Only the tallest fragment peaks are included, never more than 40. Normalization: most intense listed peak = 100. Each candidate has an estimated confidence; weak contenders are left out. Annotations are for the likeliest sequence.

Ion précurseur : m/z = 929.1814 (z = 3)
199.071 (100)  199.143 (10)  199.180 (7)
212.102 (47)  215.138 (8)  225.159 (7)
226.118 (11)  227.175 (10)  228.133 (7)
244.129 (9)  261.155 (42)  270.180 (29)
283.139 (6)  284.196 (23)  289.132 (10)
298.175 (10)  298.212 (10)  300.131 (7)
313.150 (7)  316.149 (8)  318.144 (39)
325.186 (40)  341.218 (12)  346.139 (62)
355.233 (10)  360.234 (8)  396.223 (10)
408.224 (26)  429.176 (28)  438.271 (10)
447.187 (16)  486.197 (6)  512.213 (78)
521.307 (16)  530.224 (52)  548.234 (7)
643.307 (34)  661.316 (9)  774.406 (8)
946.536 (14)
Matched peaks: 199.071 b2 | 199.143 int. VV | 199.180 int. LL-CO | 212.102 int. PN | 215.138 int. TL | 227.175 int. LL | 228.133 int. NL | 244.129 y2-NH3 | 261.155 y2 | 270.180 int. AVV | 283.139 int. APN | 284.196 int. LAV | 289.132 int. C(+57.02)K | 298.212 int. LLA | 313.150 int. PNT | 318.144 a3 | 325.186 int. PNL | 341.218 int. NLL | 346.139 b3 | 396.223 int. APNL | 408.224 y3 | 429.176 b4-H2O | 438.271 int. PNLL | 447.187 b4 | 521.307 y4 | 530.224 b5-H2O | 548.234 b5 | 643.307 b6-H2O | 661.316 b6 | 774.406 b7 | 946.536 y8
Interpretation: (+26.02)-DGFTTLLAVVAPNLLC(+57.02)KPNTILFNK, tentative, 40%; or something unlisted, tentative, 60%
Measured neutral mass: 2784.522 Da

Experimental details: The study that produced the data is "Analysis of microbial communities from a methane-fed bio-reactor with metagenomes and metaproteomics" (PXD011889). The sample: organism: bioreactor microbial community (Methylocystis, Pseudoxanthomonas, Meiothermus); treatment: methane with selenate as electron acceptor. Digest: trypsin. Recorded with HCD fragmentation (instrument: Q Exactive Plus).